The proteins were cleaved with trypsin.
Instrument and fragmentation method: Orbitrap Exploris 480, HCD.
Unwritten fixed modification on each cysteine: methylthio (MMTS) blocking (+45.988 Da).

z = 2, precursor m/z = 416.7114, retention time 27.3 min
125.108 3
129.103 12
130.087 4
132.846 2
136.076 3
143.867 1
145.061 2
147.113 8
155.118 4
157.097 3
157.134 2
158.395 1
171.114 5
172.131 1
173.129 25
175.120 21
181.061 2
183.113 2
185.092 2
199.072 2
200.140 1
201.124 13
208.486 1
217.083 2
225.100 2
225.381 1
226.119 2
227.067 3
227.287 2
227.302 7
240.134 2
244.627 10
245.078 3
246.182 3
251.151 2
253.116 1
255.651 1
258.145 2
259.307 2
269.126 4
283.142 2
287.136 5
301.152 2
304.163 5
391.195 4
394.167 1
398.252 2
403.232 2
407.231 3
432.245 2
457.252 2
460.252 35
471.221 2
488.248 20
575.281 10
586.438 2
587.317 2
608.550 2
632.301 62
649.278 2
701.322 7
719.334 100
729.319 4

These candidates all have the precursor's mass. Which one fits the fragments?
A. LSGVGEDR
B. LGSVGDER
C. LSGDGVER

LSGDGVER, candidate C. Matching b and y ions: 6 for A, 6 for B and 9 for C.

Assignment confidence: 99%
Ion assignments: 719.33: y(7) | 632.30: y(6) | 460.25: y(4) | 173.13: a(2) | 175.12: y(1) | 201.12: b(2) | 129.10: int GV-CO | 575.28: y(5) | 701.32: y(7)-H2O | 287.14: y(2)-NH3 | 304.16: y(2) | 157.10: int GV | 145.06: int SG | 183.11: b(2)-H2O | 258.15: b(3) | 240.13: b(3)-H2O | 403.23: y(3)